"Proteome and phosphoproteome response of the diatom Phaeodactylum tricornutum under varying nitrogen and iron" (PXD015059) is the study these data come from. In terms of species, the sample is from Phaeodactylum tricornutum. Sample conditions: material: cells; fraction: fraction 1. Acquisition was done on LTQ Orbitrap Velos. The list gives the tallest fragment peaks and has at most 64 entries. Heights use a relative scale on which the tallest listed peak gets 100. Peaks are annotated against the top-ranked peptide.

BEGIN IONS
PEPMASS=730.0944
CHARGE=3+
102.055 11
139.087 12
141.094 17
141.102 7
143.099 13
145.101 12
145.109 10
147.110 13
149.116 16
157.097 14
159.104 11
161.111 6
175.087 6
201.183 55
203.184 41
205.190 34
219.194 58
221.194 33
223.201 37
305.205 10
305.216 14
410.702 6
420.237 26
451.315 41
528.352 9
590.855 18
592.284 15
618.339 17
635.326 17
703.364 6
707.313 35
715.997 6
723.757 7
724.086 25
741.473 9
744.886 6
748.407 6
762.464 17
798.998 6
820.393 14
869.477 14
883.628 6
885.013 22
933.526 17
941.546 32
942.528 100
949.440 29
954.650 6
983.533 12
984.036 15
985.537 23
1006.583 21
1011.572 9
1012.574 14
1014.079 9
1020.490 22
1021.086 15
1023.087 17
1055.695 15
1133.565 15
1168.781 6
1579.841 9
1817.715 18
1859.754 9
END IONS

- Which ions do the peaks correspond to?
  451.315 -> y1 +K(itraq8) | 954.650 -> y3 +AK(itraq8) | 1055.695 -> y4 +T | 528.352 -> y4^2 | 1168.781 -> y5 +L | 741.473 -> y8^2 +LEA | 798.998 -> y9^2 +D | 885.013 -> y11^2 +GD | 420.237 -> b1 +(itraq8)-D | 592.284 -> b3 +GD | 707.313 -> b4 +D | 820.393 -> b5 +L | 949.440 -> b6 +E | 1133.565 -> b8 +AL | 869.477 -> b11^2 +TAK(itraq8) | 724.086 -> precursor-H2O^3 | 102.055 -> imm. E | 305.216 -> cleaved tag

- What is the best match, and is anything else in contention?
  (itraq8)-DGDDLEALTAK(itraq8)K(itraq8)
Chance of being right: 99%
Other possibilities: none